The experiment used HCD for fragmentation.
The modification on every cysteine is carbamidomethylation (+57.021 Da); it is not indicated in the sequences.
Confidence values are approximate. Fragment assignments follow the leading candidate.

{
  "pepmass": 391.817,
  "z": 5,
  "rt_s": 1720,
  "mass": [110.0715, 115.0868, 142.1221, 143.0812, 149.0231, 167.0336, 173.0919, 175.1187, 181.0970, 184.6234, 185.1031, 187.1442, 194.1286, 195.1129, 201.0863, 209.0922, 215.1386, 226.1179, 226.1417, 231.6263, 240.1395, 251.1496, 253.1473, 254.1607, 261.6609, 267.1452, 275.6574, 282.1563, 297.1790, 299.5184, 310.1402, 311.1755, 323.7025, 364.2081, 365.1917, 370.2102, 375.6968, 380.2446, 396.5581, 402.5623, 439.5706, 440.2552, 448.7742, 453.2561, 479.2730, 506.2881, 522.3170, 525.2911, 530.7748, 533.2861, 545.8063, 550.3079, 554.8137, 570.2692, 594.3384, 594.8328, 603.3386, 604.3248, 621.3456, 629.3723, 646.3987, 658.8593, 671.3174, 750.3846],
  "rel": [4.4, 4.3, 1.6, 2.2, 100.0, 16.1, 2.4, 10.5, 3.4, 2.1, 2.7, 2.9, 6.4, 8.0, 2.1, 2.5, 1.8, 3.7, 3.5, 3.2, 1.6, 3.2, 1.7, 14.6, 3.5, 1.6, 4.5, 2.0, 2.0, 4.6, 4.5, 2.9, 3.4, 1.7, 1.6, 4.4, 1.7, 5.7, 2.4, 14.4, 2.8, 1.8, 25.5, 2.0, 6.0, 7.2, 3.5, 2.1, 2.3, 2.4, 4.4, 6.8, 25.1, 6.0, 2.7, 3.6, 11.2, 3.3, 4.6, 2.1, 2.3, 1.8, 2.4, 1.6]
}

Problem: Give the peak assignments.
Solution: 110.07 = immonium H, 115.09 = int. AA-CO, 143.08 = int. AA, 173.09 = int. AE-CO, 175.12 = y1, 187.14 = int. LT-CO, 195.11 = int. PP, 201.09 = int. AE, 215.14 = int. LT, 226.12 = int. PQ, 231.63 = b4-NH3++, 240.14 = b4++, 251.15 = int. HL, 254.16 = b2, 267.15 = b5-NH3++, 275.66 = b5++, 299.52 = y7+++, 310.14 = int. PPD, 311.18 = b6++, 323.70 = y5++, 370.21 = y9+++, 375.70 = b7++, 380.24 = y6++, 402.56 = y10+++, 448.77 = y7++, 453.26 = int. RPQA, 479.27 = b4, 506.29 = y8++, 522.32 = a5, 533.29 = b5-NH3, 545.81 = y9-H2O++, 550.31 = b5, 554.81 = y9++, 594.34 = y10-H2O++, 594.83 = y10-NH3++, 603.34 = y10++, 604.32 = b6-NH3, 621.35 = b6, 629.37 = y5-NH3, 646.40 = y5, 658.86 = y11-H2O++, 750.38 = b7

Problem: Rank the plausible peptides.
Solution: PRPQAAEPPDHLTITRR (very high)